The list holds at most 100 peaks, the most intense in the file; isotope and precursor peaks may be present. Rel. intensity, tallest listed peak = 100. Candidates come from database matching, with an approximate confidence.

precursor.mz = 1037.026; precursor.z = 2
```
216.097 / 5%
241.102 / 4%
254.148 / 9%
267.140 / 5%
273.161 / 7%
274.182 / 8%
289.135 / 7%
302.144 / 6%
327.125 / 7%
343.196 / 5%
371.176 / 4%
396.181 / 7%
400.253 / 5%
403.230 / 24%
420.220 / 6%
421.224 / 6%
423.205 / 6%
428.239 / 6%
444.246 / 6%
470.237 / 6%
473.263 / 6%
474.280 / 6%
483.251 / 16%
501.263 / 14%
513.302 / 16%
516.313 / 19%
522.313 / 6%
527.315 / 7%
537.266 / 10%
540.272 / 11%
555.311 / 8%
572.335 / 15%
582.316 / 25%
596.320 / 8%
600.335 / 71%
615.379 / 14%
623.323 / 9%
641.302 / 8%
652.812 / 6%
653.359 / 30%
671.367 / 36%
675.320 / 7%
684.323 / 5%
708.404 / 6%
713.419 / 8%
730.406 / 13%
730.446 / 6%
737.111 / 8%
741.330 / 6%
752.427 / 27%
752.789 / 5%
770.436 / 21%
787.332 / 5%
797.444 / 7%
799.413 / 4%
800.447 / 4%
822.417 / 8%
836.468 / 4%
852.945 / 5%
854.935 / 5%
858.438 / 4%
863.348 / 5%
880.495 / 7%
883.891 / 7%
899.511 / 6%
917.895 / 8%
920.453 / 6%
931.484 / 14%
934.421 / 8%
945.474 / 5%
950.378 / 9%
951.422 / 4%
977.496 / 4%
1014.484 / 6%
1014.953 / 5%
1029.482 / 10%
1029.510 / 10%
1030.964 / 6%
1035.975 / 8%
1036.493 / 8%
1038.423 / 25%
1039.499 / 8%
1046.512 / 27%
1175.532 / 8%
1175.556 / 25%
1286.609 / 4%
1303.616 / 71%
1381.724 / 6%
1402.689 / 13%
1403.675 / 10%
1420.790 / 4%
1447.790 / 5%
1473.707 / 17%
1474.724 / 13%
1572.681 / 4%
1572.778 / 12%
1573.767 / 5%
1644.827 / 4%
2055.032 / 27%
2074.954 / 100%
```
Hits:
- GTGLTAVAVQEDNSDVIEVR | 99%
Modified residues: none
Calculated mass: 2072.0386 Da
Intensity explained: 48%
Backbone bonds with an ion: 14 of 19
Protein match: Sushi domain-containing protein 2 (Susd2, Q9DBX3)
Observed mass: 2072.037 Da
Residues the ladder does not order: G1-G3, L4-T5, N13-S14, V19-R20
Fragment ions:
216.097: b3
274.182: y2
343.196: internal GLTA
403.230: y3
483.251: b6-H2O
501.263: b6
516.313: y4
572.335: a7
582.316: b7-H2O
600.335: b7
615.379: y5
653.359: b8-H2O
671.367: b8
730.406: y6
752.427: b9-H2O
770.436: b9
799.413: y7-H2O
822.417: y15^2
880.495: b10-H2O
931.484: y8
1029.482: y9-NH3
1046.512: y9
1175.556: y10
1286.609: y11-NH3
1303.616: y11
1402.689: y12
1473.707: y13
1572.778: y14

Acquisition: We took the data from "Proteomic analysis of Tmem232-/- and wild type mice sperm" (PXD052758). The sample material stems from Mus musculus. Sample conditions: material: sperm from caudal epididymis; time: 8 weeks old; multiplexed genotypes: Tmem232 knockout and wild type. Peptides were produced with trypsin as the protease. Data were collected on timsTOF Pro. Fragment peaks have been charge-reduced to 1+ wherever their charge could be determined.